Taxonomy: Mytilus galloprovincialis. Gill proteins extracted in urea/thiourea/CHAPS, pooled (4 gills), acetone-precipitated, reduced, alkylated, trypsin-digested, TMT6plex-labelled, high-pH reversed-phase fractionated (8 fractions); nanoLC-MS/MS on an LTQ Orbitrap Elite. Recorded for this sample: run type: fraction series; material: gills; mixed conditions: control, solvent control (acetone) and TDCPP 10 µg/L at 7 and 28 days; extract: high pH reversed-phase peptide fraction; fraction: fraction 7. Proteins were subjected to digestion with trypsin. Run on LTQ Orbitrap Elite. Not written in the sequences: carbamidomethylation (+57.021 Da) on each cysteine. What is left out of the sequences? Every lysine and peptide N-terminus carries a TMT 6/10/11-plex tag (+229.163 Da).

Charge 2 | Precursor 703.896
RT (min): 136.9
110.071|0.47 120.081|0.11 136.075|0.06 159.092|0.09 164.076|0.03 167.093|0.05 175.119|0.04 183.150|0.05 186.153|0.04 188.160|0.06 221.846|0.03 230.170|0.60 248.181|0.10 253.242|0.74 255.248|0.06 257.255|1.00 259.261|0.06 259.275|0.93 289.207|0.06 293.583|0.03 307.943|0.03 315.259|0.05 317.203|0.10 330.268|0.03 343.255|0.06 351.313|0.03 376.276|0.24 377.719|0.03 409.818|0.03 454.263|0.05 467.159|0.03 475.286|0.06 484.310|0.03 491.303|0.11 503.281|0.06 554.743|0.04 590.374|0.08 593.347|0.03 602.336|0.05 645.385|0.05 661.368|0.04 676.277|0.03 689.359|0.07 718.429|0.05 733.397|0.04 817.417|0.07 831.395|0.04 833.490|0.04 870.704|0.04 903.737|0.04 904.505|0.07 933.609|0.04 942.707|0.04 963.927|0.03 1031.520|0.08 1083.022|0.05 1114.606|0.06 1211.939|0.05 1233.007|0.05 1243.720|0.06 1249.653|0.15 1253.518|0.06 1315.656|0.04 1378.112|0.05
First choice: SWWQVDK
ID confidence: secure
Monoisotopic mass: 1405.7760 Da
Matched intensity: 25%
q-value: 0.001
Protein's organism: Mytilus galloprovincialis
Neutral mass: 1405.777 Da
Stretches of unproven order: none
Fragment assignments: 159.092 is Imm-W, 230.170 is intact tag, 289.207 is a1, 317.203 is b1, 376.276 is y1, 475.286 is a2, 491.303 is y2, 503.281 is b2, 590.374 is y3, 661.368 is a3, 689.359 is b3, 718.429 is y4, 817.417 is b4, 904.505 is y5, 1031.520 is b6